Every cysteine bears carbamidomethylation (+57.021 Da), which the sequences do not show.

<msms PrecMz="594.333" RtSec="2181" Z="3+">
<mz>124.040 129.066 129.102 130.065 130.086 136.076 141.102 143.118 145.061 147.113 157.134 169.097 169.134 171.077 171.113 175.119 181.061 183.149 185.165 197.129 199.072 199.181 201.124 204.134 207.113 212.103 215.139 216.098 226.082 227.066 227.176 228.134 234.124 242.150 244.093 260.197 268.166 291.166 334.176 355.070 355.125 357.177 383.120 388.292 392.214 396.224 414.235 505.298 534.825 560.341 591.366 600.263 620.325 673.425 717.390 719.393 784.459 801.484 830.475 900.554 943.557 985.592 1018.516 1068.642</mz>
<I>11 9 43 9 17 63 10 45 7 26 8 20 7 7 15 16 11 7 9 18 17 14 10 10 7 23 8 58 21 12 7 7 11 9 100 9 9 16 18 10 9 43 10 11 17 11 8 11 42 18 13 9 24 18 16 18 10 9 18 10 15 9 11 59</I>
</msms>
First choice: NEDQLLPAVQLGDKLK
Match probability: 0.99
Modifications: none; Theoretical neutral mass: 1779.9731 Da; Explained intensity: 48%; Protein: DNA topoisomerase 1 (topA, B6EJI6); Residues whose order the peaks leave open: N1-E2, D3-L5, P7-A8, G12-D13
Annotation:
129.102,y1-H2O+
130.086,y1-NH3+
147.113,y1+
216.098,a2+
226.082,b2-H2O+
227.066,b2-NH3+
244.093,b2+
260.197,y2+
268.166,PAV internal
357.177,DQL internal
388.292,y3+
396.224,PAVQ internal
414.235,LGDK internal
534.825,y10++
560.341,y5+
591.366,y11++
600.263,b5+
673.425,y6+
784.459,y7-NH3+
801.484,y7+
900.554,y8+
1068.642,y10+
Apparently also in the isolation window: GIYAPNFGGGQVDITSGK/3 at m/z 594.30, with b2+ 171.113, y2+ 204.134, y3+ 291.166, b3+ 334.176, y4+ 392.214, y5+ 505.298, y6+ 620.325, y7+ 719.393, y11+ 1018.516

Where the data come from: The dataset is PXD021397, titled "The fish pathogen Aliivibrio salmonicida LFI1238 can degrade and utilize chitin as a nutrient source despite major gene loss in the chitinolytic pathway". The origin of the sample is Aliivibrio salmonicida LFI1238. Conditions of this sample: strain: LFI1238; medium: minimal medium with 1% beta-chitin as sole carbon source; time: mid-exponential phase. Protein cleavage by trypsin. Fragmentation was carried out by HCD, with Q Exactive as the instrument.